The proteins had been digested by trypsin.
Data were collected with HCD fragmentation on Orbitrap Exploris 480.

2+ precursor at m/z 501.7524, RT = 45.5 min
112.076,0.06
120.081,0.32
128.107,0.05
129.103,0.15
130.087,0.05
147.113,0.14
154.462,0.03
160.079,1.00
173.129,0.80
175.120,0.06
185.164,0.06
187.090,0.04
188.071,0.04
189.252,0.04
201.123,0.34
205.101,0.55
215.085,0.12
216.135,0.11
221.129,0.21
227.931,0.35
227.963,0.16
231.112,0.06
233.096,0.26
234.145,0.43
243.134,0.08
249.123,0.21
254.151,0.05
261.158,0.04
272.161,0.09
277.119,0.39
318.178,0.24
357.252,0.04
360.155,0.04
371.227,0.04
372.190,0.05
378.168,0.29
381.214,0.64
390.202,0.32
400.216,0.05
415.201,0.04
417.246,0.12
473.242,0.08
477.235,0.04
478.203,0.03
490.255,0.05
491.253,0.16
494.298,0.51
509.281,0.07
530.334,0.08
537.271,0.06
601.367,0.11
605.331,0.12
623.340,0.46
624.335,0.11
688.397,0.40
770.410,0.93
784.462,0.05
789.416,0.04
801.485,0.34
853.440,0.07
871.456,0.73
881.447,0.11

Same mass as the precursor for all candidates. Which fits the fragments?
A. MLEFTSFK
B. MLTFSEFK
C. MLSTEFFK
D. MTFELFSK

Final answer: D, MTFELFSK. b and y ion matches: 3 for A, 2 for B, 2 for C and 8 for D.

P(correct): 99%
Explained peaks:
120.081 → imm F
129.103 → y1-H2O
130.087 → y1-NH3
147.113 → y1
205.101 → a2
215.085 → b2-H2O
216.135 → y2-H2O
221.129 → int(TF-CO)
231.112 → int(TF-H2O)
233.096 → b2
234.145 → y2
243.134 → int(EL)
249.123 → int(TF)
261.158 → int(LF)
277.119 → int(FE)
360.155 → int(TFE-H2O)
372.190 → int(FEL-H2O)
378.168 → int(TFE)
381.214 → y3
390.202 → int(FEL)
477.235 → int(ELFS)
491.253 → int(TFEL)
494.298 → y4
537.271 → int(FELF)
605.331 → y5-H2O
623.340 → y5
770.410 → y6
853.440 → y7-H2O
871.456 → y7
Probable second peptide in the scan: SILSALVNGK, charge 2, m/z 501.30; its peaks: b2 201.123, y3 318.178, y4 417.246, y5 530.334, y6 601.367, y7 688.397, y8 801.485